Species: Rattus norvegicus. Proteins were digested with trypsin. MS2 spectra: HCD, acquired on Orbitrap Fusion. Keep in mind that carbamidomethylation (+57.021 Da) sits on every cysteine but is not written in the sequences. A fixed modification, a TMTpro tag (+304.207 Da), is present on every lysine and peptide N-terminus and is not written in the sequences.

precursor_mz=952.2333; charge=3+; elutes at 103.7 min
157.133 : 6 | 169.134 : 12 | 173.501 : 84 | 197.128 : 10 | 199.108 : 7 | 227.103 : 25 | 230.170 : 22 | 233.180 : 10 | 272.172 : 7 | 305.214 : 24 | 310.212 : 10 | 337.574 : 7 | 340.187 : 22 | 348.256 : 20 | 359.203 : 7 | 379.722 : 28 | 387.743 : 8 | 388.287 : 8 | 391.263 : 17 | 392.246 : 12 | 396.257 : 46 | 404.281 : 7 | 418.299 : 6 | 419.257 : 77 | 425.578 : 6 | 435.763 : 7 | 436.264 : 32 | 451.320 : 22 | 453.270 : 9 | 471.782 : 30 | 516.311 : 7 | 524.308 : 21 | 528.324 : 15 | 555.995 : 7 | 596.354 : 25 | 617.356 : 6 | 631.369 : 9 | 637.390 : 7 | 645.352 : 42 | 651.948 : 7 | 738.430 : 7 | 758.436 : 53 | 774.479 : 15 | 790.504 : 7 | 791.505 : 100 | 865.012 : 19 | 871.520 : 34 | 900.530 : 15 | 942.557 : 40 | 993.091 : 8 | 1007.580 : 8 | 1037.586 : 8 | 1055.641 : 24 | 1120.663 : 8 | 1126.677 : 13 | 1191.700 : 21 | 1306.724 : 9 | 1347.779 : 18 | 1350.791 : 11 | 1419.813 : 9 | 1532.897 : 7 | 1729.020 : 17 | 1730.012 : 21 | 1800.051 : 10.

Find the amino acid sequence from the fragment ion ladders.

The precursor m/z of 952.2333 at charge 3+ translates to a neutral mass of 2853.678 Da.

y series | from C-terminus | start H2O + H+ (19.018):
y1 451.320: +432.302 = K(+304.21)
y 791.505: +340.185 = residues left unassigned
y 1007.580: +216.075 = a gap that could be D + T, or E + S
y 1120.663: +113.083 = L/I
y 1191.700: +71.037 = A
y 1306.724: +115.024 = D
y 1419.813: +113.089 = L/I
y 1532.897: +113.084 = L/I
y 1729.020: +196.123 = a gap that could be P + V
y 1800.051: +71.031 = A
Taking the last y ion from MH+ leaves 1054.63 = residues left unassigned

The b-ion series, read from the N-terminus, with a start of 1.007 (one proton):
b1 419.257: +418.250 = N with the terminal +304.21
b2 516.311: +97.054 = P
b3 645.352: +129.041 = E
b4 758.436: +113.084 = L/I
b5 871.520: +113.084 = L/I
b6 942.557: +71.037 = A
b7 1055.641: +113.084 = L/I
b8 1126.677: +71.036 = A

Combined: NPELLALA[196.123]LLDAL[216.075][340.185]K. These steps give only the mass of each gap. Mass does not tell L from I, so L stands for either.

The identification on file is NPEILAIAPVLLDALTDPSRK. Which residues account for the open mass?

196.123 = PV (calculated 196.121)
216.075 = TD (calculated 216.075)
340.185 = PSR (calculated 340.186)
Whole peptide: calculated 2853.682 Da, measured 2853.678.

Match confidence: firm, 99%
Labelled peaks: [(169.134, "internal PV-CO"), (197.128, "internal PV"), (199.108, "internal PE-CO"), (227.103, "internal PE"), (305.214, "cleaved tag"), (310.212, "internal PVL"), (340.187, "internal PEI"), (387.743, "y4-NH3++"), (391.263, "a1+"), (396.257, "y4++"), (419.257, "b1+"), (451.320, "y1+"), (453.270, "internal PEIL"), (516.311, "b2+"), (524.308, "internal PEILA"), (596.354, "y8++"), (617.356, "a3+"), (637.390, "internal PEILAI"), (645.352, "b3+"), (758.436, "b4+"), (774.479, "y4-NH3+"), (791.505, "y4+"), (865.012, "y13++"), (871.520, "b5+"), (900.530, "y14++"), (942.557, "b6+"), (1007.580, "y6+"), (1055.641, "b7+"), (1120.663, "y7+"), (1126.677, "b8+"), (1191.700, "y8+"), (1306.724, "y9+"), (1419.813, "y10+"), (1532.897, "y11+"), (1729.020, "y13+"), (1730.012, "y13+ iso1"), (1800.051, "y14+")]